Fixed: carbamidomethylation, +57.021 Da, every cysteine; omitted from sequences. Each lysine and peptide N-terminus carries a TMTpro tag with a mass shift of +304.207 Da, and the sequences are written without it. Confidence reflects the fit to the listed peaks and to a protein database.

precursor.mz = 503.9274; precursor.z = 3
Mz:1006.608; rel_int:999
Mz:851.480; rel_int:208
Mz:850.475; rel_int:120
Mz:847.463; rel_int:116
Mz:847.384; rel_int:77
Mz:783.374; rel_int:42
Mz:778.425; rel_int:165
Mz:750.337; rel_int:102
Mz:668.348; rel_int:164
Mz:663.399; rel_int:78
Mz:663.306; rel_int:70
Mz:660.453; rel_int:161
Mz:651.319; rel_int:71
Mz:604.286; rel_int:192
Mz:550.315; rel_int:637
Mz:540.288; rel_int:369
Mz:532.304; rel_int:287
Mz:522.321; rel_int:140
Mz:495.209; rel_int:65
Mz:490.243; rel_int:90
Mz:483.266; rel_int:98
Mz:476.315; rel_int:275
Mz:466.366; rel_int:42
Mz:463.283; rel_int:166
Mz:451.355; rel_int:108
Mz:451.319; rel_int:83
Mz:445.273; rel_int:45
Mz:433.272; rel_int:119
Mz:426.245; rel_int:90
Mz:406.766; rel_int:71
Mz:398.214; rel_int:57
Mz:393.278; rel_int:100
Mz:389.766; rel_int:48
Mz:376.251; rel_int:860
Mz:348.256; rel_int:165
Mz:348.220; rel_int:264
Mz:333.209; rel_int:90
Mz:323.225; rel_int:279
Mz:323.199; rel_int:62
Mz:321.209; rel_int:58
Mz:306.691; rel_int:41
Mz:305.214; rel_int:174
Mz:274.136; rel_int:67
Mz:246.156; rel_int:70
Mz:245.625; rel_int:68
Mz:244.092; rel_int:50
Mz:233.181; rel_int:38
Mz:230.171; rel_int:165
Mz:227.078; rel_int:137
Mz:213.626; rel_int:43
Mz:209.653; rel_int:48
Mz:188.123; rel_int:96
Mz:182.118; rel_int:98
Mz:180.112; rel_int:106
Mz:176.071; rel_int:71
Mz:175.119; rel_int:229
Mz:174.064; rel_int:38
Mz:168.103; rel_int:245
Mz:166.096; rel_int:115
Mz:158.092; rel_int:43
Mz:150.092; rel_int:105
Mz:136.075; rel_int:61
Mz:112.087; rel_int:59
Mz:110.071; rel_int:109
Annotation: 112.087 R-17 immonium | 158.092 y1-17 | 175.119 y1 | 213.626 y4-64(2+) | 245.625 y4(2+) | 246.156 y2 | 274.136 y5(2+) | 305.214 whole tag | 348.256 a1 | 376.251 b1 | 426.245 y4-64 | 445.273 b2-18 | 463.283 b2 | 483.266 y5-64 | 490.243 y4 | 522.321 a3 | 532.304 b3-18 | 540.288 y6-64 | 550.315 b3 | 604.286 y6 | 663.399 b4 | 668.348 y7-64 | 778.425 b5 | 783.374 y8-64
Proposed sequence: ASSLDQGGPM(ox)AR 0.90; or ASSLDQGGP(ox)MAR 0.05
Modified residues: oxidation on M10
Formula: C55[13C]7H105N17[15N]2O22S
Error: +1.7 ppm
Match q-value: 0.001
Neutral mass: 1508.760 Da
Order not fixed by the main ion series: P9-M10

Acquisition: The proteins underwent trypsin digestion. Data were collected on Orbitrap Exploris 480. Peaks come from MaxQuant's processed lists, in which most multiply charged fragments are given as 1+.